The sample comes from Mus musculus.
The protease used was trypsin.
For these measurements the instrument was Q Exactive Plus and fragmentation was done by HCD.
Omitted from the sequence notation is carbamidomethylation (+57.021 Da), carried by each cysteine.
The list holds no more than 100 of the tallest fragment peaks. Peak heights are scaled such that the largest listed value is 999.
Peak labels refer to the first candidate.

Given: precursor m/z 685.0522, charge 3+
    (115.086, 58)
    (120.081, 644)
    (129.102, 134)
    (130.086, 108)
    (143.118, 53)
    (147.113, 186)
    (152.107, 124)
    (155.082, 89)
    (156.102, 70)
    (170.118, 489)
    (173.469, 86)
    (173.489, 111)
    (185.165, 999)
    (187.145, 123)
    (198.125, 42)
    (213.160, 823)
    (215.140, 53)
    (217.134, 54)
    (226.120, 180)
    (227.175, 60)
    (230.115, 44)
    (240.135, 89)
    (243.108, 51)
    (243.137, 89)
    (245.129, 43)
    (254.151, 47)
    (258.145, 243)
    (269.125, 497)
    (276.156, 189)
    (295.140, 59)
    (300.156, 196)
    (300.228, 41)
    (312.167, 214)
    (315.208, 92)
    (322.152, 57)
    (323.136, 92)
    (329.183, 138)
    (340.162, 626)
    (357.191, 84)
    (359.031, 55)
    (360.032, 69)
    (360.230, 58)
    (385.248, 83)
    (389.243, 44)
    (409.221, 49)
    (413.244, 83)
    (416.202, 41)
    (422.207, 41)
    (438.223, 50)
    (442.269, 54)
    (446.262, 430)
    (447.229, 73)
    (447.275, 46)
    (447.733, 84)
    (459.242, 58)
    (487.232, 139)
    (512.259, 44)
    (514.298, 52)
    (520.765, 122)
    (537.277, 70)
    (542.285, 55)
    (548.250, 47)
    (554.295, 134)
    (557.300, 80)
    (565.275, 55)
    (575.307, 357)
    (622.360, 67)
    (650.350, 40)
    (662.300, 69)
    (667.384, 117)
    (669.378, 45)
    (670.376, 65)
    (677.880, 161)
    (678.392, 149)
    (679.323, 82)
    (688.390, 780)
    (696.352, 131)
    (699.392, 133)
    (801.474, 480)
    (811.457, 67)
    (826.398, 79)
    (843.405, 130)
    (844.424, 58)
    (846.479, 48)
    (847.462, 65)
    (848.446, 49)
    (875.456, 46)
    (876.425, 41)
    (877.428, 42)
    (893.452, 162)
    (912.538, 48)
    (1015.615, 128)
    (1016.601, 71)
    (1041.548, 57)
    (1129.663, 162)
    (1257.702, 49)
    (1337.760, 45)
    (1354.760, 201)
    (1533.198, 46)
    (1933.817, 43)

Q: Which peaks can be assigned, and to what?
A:
147.113  y1
276.156  y2
389.243  y3
446.262  y4
575.307  y5
688.390  y6
801.474  y7
1015.615  y8
1129.663  y9
1257.702  y10
1354.760  y11
677.880  y11^2
847.462  y15^2
213.160  b2
360.230  b3
514.298  b5
699.392  b7
129.102  y1-H2O
130.086  y1-NH3
258.145  y2-H2O
557.300  y5-H2O
670.376  y6-H2O
669.378  y11-NH3^2
185.165  a2
155.082  int. PG
198.125  int. PQ-CO
217.134  int. FP-CO
226.120  int. PQ
227.175  int. IL
243.108  int. QN
245.129  int. FP
269.125  int. PGN
300.156  int. LEG
329.183  int. NK[+86.0368]
340.162  int. PQN
413.244  int. ILEG
442.269  int. NK[+86.0368]I
554.295  int. PQNK[+86.0368]
565.275  int. PGNAPQ
667.384  int. PQNK[+86.0368]I
120.081  immonium F

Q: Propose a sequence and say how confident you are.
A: VLFPGNAPQNK[+86.0368]ILEGLEK (prob. 0.90)

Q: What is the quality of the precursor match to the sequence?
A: Calculated m/z: 685.0491; error: +4.5 ppm.

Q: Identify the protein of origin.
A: Microtubule-associated protein 1A (Map1a, Q9QYR6), residues 265 to 282.

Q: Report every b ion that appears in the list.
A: b2, b3, b5 and b7.

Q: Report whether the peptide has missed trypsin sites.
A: None present.